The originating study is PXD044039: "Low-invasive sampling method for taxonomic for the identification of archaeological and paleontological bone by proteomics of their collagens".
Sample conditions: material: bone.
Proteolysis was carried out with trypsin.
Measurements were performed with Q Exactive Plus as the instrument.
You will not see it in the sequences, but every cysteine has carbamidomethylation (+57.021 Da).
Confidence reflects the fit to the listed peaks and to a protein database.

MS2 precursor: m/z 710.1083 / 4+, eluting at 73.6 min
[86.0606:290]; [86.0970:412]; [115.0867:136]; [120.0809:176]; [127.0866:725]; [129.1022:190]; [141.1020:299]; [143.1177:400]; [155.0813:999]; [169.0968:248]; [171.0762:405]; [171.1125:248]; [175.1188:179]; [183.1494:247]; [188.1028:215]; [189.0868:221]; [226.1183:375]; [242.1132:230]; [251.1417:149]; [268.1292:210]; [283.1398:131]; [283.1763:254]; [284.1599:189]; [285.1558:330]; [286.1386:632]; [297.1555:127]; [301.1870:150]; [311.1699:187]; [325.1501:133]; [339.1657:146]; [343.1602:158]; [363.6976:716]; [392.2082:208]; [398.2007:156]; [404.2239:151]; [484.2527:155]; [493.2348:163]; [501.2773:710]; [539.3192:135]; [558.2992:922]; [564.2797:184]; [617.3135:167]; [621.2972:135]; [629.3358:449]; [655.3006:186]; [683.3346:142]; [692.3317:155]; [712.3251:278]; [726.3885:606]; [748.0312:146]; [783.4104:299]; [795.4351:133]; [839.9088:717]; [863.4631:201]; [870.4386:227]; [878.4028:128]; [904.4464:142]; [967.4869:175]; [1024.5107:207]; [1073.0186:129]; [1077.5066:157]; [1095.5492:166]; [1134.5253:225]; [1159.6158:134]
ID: GLTGPIGPP(+15.99)GPAGAPGDKGEAGPSGPAGPTGAR, 70%
Labelled peaks:
  86.0970 imm(L/I)
  127.0866 int. GP-CO
  141.1020 int. PA-CO
  143.1177 a2
  155.0813 int. GP
  169.0968 int. PA
  171.0762 int. P(+15.99)G
  171.1125 b2
  175.1188 y1
  226.1183 int. GPA
  242.1132 int. GPS
  251.1417 y5²⁺
  268.1292 int. GPP(+15.99)
  283.1398 int. GPAG
  297.1555 int. PAGA
  311.1699 b4-H2O
  325.1501 int. GPP(+15.99)G
  339.1657 int. P(+15.99)GPA
  363.6976 y8²⁺
  392.2082 y9²⁺
  398.2007 int. PGDK
  404.2239 y4
  484.2527 y11²⁺
  501.2773 y5
  539.3192 b6
  558.2992 y6
  629.3358 y7
  726.3885 y8
  748.0312 y26³⁺
  783.4104 y9
  839.9088 y19²⁺
  863.4631 b10
  870.4386 y10
  967.4869 y11
  1024.5107 y12
  1073.0186 y25²⁺
  1095.5492 y13
  1159.6158 b14